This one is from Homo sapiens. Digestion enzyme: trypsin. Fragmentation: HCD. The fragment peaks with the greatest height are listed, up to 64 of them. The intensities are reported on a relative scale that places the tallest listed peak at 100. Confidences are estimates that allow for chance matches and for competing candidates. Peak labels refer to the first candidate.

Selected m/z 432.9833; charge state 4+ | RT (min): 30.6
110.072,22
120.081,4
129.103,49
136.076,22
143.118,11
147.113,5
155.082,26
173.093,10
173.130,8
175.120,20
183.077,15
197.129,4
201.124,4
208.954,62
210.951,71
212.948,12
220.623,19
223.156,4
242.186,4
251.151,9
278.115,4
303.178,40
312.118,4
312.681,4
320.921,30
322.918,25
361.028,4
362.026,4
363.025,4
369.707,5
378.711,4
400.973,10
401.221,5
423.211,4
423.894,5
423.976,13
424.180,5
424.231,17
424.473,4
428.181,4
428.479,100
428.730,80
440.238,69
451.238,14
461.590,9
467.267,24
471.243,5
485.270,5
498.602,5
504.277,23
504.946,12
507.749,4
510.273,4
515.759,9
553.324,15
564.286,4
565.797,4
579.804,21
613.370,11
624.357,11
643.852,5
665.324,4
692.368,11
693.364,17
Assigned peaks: immonium H = 110.072, immonium Y = 136.076, a2 = 173.093, y1 = 175.120, b2-H2O = 183.077, y3++ = 220.623, internal LH-CO = 223.156, internal LK = 242.186, internal LH = 251.151, internal YN = 278.115, y2 = 303.178, b3-H2O = 312.118, y5++ = 312.681, y6++ = 369.707, y3-NH3 = 423.211, p-H2O++++ = 428.479, p-NH3++++ = 428.730, y3 = 440.238, y7++ = 451.238, y11+++ = 467.267, y12+++ = 510.273, y8++ = 515.759, y4 = 553.324, y9++ = 579.804, y5 = 624.357, y10++ = 643.852
Candidate: EAELKKEYNALHQR
Confidence: 0.99
Mods: none | Calculated monoisotopic mass: 1727.8955 Da | From protein: C-Jun-amino-terminal kinase-interacting protein 4 (SPAG9, O60271) | Protein positions: 149-162 | Taxon: Homo sapiens | Observed mass: 1727.904 Da